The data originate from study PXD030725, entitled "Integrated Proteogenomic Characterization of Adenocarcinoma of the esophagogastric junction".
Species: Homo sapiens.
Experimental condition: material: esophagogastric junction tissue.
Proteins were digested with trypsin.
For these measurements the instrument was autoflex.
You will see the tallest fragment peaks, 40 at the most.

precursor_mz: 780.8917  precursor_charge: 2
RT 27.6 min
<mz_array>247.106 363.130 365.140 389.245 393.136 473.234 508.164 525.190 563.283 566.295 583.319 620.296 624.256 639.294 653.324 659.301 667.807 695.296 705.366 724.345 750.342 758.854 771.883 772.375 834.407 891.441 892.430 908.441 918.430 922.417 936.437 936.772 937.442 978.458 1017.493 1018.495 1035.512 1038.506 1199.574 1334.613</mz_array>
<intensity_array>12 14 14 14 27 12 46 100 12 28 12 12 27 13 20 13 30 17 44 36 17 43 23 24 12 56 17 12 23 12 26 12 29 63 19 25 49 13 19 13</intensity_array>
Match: ILGGNQSGEGC(cam)VITR (0.99)
Mods: carbamidomethylation on C11
Theoretical neutral mass: 1559.7726 Da
Precursor error: -2.4 ppm
Matched intensity: 40%
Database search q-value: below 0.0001
Precursor neutral mass: 1559.769 Da
Residues the ladder does not order: G4-Q6, G10-V12, I13-R15
Marked peaks: y3 (389.245); b6-NH3 (566.295); b6 (583.319); y12²⁺ (639.294); b7-NH3 (653.324); y13-NH3²⁺ (659.301); y13²⁺ (667.807); y6 (705.366); y14²⁺ (724.345); precursor-H2O²⁺ (771.883); precursor-NH3²⁺ (772.375); y7 (834.407); y8 (891.441); y9 (978.458); y13 (1334.613)